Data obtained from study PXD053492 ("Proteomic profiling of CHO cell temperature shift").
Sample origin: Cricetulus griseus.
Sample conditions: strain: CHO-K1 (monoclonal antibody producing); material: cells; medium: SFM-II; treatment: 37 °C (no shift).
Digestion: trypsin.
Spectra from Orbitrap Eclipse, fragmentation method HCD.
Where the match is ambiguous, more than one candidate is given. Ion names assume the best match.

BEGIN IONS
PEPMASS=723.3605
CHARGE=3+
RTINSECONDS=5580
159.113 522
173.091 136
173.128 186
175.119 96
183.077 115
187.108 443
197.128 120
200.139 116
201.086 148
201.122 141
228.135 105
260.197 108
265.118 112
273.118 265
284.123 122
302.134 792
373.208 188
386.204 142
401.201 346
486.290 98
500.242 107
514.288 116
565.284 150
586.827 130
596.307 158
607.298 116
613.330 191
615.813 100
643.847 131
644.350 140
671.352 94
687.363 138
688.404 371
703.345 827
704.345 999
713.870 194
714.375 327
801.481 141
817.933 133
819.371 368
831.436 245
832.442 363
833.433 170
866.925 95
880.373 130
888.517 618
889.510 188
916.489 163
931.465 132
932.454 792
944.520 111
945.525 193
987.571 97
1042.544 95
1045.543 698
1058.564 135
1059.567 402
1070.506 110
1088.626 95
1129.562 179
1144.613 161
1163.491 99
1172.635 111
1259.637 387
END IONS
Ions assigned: 159.113: y3(2+), 688.404: y7, 801.481: y8, 888.517: y9, 987.571: y10, 1088.626: y11, 880.373: b8, 200.139: y2-18, 201.122: y2-17, 1163.491: b11-18, 265.118: a2
Ranking:
1. YENSEGSLAETVSISNLGVAK (very likely)
Mods: none | Formula: C92H150N24O36 | Cleavages seen: 7 of 20 | Precursor neutral mass: 2167.060 Da | Order not fixed by the main ion series: Y1-L8, A9-E10, S15-G18, V19-K21
Likely also present: SVDVILDDDLVDK (2+), giving 187.108: b2, 302.134: b3, 401.201: b4, 514.288: b5, 704.345: y6, 819.371: y7, 932.454: y8, 1045.543: y9, 1144.613: y10, 1259.637: y11